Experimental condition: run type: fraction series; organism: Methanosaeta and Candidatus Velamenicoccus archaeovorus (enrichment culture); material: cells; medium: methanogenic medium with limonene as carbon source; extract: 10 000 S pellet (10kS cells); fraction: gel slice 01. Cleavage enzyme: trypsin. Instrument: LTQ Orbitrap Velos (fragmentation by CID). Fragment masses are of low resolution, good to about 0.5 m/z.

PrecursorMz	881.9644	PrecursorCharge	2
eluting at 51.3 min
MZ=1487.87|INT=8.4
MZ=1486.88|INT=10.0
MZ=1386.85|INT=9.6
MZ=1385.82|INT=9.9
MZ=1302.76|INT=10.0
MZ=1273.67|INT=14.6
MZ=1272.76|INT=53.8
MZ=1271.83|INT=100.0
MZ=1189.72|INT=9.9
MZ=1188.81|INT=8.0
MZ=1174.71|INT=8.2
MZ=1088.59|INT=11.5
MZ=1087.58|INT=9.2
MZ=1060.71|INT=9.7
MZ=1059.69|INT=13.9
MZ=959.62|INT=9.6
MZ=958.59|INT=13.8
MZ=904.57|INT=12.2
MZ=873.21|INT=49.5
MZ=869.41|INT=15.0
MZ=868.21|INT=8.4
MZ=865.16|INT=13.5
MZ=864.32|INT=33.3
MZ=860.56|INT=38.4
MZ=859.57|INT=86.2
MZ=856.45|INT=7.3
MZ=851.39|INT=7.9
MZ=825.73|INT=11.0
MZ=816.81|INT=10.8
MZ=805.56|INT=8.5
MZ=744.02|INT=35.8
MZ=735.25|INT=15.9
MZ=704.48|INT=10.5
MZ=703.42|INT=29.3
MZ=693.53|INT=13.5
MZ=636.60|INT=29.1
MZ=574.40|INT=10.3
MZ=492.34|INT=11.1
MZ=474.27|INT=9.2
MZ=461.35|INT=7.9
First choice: IYTNPDTVGVELGGSLK, secure, 99%
Chemical formula: C78H127N19O27
Theoretical neutral mass: 1761.9149 Da
Precursor mass error: -0.4 ppm
Matched intensity: 78%
Bond coverage: 11 of 16
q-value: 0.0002
Neutral mass: 1761.914 Da
Ion assignments: y5 (461.35); y6 (574.40); y7 (703.42); y9 (859.57); y10 (958.59); y11 (1059.69); y12 (1174.71); y13 (1271.83); y13(2+) (636.60); y14 (1385.82); y14(2+) (693.53); y15 (1486.88); y15(2+) (744.02); y16(2+) (825.73); b4 (492.34); b7 (805.56); b8 (904.57); b11 (1189.72); b12 (1302.76); b4-H2O (474.27); precursor-H2O(2+) (873.21); y9 M+1 (860.56); y10 M+1 (959.62); y13 M+1 (1272.76); y14 M+1 (1386.85); y15 M+1 (1487.87)